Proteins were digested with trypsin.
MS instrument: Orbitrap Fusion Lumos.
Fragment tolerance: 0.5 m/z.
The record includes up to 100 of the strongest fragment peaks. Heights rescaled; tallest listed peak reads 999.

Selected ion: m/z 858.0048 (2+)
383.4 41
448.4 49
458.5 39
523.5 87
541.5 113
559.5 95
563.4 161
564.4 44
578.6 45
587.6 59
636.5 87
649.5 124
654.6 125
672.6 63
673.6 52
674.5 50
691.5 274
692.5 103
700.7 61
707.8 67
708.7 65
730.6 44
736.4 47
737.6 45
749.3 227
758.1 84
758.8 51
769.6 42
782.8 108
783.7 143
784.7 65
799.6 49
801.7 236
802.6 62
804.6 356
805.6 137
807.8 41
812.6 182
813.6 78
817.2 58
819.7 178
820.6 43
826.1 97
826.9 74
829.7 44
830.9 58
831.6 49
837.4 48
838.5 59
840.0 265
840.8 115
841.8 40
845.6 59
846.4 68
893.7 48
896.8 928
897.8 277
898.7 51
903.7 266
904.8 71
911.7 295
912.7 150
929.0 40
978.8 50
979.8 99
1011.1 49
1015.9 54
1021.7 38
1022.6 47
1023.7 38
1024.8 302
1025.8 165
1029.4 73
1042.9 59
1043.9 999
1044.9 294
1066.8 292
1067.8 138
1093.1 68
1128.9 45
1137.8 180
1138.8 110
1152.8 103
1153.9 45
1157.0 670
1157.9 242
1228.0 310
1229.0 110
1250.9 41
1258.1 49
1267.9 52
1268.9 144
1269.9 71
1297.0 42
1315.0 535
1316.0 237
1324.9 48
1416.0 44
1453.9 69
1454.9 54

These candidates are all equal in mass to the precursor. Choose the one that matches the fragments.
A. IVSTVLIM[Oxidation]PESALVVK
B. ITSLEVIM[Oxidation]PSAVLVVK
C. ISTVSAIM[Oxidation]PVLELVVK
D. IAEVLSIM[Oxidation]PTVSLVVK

It is C, ISTVSAIM[Oxidation]PVLELVVK.

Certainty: very strong
Marked peaks: y4 458.5, y5 587.6, y6 700.7, y8 896.8, y9 1043.9, y10 1157.0, y11 1228.0, y12 1315.0, b6 559.5, b7 672.6, b8 819.7, b10 1015.9, b11 1128.9, y12-H2O 1297.0, b6-H2O 541.5, b7-H2O 654.6, b8-H2O or y15^2 801.7, b8 isotope 820.6, y8 isotope 897.8, y9 isotope 1044.9, y10 isotope 1157.9, y11 isotope 1229.0, y12 isotope 1316.0